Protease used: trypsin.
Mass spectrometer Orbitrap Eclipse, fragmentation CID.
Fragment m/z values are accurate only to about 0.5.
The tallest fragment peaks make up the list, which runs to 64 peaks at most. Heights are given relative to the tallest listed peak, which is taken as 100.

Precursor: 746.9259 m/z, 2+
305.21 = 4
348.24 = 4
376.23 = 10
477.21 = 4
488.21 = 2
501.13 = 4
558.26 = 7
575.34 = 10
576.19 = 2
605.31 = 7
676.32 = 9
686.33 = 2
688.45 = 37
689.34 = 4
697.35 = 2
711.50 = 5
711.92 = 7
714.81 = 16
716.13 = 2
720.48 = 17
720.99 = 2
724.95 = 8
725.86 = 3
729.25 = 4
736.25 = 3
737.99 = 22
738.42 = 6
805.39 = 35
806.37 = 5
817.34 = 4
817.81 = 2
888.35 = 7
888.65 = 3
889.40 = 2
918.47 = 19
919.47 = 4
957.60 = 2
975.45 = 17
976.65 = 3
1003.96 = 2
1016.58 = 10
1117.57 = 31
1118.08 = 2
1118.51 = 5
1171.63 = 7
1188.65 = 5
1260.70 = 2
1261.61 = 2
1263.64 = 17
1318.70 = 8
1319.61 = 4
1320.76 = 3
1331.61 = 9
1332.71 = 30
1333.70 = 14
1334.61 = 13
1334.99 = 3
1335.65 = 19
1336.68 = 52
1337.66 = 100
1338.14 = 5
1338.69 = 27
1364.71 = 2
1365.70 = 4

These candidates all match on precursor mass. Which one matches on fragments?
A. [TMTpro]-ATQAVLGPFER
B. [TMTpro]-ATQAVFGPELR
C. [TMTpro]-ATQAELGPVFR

C = [TMTpro]-ATQAELGPVFR. Matched b and y ions: 10 for A, 9 for B and 15 for C.

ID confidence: very strong
Assigned peaks: 305.21 = y(2)-NH3; 348.24 = a(1); 376.23 = b(1); 477.21 = b(2); 558.26 = y(5)-NH3; 575.34 = y(5); 576.19 = y(5) M+1; 605.31 = b(3); 676.32 = b(4); 688.45 = y(6); 689.34 = y(6) M+1; 737.99 = precursor-H2O^2; 805.39 = b(5); 806.37 = b(5) M+1; 817.34 = y(7); 888.35 = y(8); 918.47 = b(6); 919.47 = b(6) M+1; 957.60 = b(7)-H2O; 975.45 = b(7); 976.65 = b(7) M+1; 1016.58 = y(9); 1117.57 = y(10); 1171.63 = b(9); 1318.70 = b(10); 1319.61 = b(10) M+1